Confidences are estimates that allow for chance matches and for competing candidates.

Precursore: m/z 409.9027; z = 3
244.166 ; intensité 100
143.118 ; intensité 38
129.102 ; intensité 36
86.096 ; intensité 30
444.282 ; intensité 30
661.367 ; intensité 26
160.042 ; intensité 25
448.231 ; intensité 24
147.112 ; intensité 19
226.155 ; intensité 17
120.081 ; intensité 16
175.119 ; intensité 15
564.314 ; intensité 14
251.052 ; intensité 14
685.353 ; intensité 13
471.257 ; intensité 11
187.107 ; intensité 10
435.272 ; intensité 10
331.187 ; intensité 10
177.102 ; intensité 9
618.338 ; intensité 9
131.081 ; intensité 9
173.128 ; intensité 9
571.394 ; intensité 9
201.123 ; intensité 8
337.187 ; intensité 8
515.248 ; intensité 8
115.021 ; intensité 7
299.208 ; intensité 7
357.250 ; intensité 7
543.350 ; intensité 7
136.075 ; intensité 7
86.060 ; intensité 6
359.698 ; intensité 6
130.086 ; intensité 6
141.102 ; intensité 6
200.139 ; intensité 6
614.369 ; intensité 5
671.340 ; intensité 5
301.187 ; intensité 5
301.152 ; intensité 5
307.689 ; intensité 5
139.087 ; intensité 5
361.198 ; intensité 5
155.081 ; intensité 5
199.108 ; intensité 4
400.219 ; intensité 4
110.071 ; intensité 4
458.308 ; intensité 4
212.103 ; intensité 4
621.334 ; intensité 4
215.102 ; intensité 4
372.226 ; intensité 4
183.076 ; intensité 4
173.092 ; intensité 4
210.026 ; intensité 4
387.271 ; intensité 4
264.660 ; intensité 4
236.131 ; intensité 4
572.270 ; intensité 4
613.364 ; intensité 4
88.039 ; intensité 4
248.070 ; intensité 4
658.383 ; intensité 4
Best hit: (+57.02)-LKGDVDVSLPK
Assignment confidence: low
Lower-ranked matches: LKGD(+57.02)VDVSLPK (very low); LK(+57.02)GDVDVSLPK (very low)
Marked peaks (best match): 86.096 (Imm-L/I); 88.039 (Imm-D); 129.102 (y1-H2O); 130.086 (y1-NH3); 141.102 (b2-H2O^2); 143.118 (a1); 147.112 (y1); 226.155 (y2-H2O); 236.131 (b4^2); 244.166 (y2); 299.208 (b2); 301.152 (internal KGD); 357.250 (y3); 400.219 (internal KGDV); 444.282 (y4); 471.257 (b4); 543.350 (y5); 658.383 (y6); 685.353 (b6)

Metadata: This sample is of Mus musculus origin. Peptides were produced with trypsin as the protease. Acquisition details: instrument Orbitrap Eclipse, fragmentation HCD.